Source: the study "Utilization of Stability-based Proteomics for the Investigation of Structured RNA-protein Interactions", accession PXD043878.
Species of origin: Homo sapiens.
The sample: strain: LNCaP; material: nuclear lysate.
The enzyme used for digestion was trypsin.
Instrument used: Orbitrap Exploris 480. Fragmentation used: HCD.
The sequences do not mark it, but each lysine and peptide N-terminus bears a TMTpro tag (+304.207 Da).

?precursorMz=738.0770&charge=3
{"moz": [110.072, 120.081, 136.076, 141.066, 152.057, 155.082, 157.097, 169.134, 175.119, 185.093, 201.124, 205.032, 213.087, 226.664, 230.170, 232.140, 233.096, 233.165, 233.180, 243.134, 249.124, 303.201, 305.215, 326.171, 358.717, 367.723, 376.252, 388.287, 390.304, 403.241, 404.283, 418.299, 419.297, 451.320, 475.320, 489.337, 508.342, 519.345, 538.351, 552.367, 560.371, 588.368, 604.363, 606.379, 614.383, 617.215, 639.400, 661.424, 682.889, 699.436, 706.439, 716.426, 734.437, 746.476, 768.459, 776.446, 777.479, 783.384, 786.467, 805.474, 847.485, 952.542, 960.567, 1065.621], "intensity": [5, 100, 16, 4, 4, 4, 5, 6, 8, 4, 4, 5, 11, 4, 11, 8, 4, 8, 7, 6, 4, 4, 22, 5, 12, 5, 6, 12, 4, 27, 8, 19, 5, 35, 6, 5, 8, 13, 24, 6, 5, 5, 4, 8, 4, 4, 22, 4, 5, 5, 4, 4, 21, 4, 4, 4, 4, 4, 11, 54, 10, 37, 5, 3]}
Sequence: LTSQAFIETMFTSK, confident
Mods: only the fixed ones
Formula: C88[13C]14H164N18[15N]4O29S
Calculated mass: 2211.2106 Da
Precursor error: -0.7 ppm
Bond coverage: 11 of 13
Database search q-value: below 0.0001
Taxon: Homo sapiens
Fragment annotation:
- 120.081: F immonium
- 233.096: internal TM
- 243.134: internal IE
- 249.124: internal FT
- 305.215: tag ion
- 390.304: a1
- 418.299: b1
- 451.320: y1
- 519.345: b2
- 538.351: y2
- 588.368: b3-H2O
- 606.379: b3
- 639.400: y3
- 706.439: a4
- 716.426: b4-H2O
- 734.437: b4
- 768.459: y4-H2O
- 777.479: a5
- 786.467: y4
- 805.474: b5
- 952.542: b6
- 1065.621: b7